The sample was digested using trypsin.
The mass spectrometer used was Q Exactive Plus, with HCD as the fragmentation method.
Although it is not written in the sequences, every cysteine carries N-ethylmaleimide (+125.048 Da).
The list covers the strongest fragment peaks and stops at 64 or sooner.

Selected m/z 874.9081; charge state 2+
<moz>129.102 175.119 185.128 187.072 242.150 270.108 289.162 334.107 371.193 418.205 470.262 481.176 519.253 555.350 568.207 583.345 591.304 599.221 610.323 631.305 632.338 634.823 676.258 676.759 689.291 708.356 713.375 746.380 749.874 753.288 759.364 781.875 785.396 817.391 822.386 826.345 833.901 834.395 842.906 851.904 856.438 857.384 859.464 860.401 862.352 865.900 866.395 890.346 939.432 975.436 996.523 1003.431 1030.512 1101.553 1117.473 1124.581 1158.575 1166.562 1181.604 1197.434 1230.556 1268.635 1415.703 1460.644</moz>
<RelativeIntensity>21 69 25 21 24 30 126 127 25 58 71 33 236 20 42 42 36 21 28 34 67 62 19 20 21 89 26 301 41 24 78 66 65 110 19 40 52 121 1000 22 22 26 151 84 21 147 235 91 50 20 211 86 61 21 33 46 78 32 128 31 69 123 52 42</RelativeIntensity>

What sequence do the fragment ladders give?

For the precursor at m/z 874.9081 in charge state 2+, the neutral mass is 1747.802 Da.

Here is the y series, read from the C-terminus and starting from water plus a proton (19.018):
y1 175.119: +156.101 = R
y2 289.162: +114.043 = N
y3 418.205: +129.043 = E
y4 519.253: +101.048 = T
y5 632.338: +113.085 = L/I
y6 746.380: +114.042 = N
y7 859.464: +113.084 = L/I
y8 996.523: +137.059 = H
y9 1124.581: +128.058 = Q
y10 1181.604: +57.023 = G
y11 1268.635: +87.031 = S
y12 1415.703: +147.068 = F
Spacing between the final y ion and MH+: 333.11 = possibly M(+15.99) + W

b ions, from the N-terminus, starting at a proton (1.007):
b? 187.072: +186.065 = possibly W, or A + D, or E + G
b? 334.107: +147.035 = M(+15.99)
b? 481.176: +147.069 = F
b? 568.207: +87.031 = S
b? 753.288: +185.081 = possibly A + N, or G + Q
b? 890.346: +137.058 = H
b? 1003.431: +113.085 = L/I
b? 1117.473: +114.042 = N
b? 1230.556: +113.083 = L/I
b? 1460.644: +230.088 = possibly E + T
What remains between the final b ion and the whole peptide (MH+, less water)? 270.15 = possibly N + R

From these steps alone: [186.065]M[Oxidation]FSGQHLNLTENR. Leu and Ile weigh the same, so both are written L.

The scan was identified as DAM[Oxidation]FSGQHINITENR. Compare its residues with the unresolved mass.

DA accounts for the 186.065 gap (calc. 186.064).
Calculated mass 1747.795 Da; observed 1747.802 Da.

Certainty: very strong, 99%
Annotated peaks: 175.12: y1+, 289.16: y2+, 418.21: y3+, 519.25: y4+, 632.34: y5+, 746.38: y6+, 859.46: y7+, 996.52: y8+, 1124.58: y9+, 1181.60: y10+, 591.30: y10++, 1268.64: y11+, 634.82: y11++, 1415.70: y12+, 708.36: y12++, 781.88: y13++, 817.39: y14++, 187.07: b2+, 334.11: b3+, 481.18: b4+, 568.21: b5+, 753.29: b7+, 890.35: b8+, 1003.43: b9+, 1117.47: b10+, 1230.56: b11+, 1460.64: b13+, 749.87: y13-CH4SO++, 785.40: y14-CH4SO++, 270.11: b3-CH4SO+, 689.29: b7-CH4SO+, 826.35: b8-CH4SO+, 939.43: b9-CH4SO+, 1166.56: b11-CH4SO+, 862.35: a8+, 975.44: a9+, 842.91: p-CH4SO++, 865.90: p-H2O++, 866.40: p-NH3++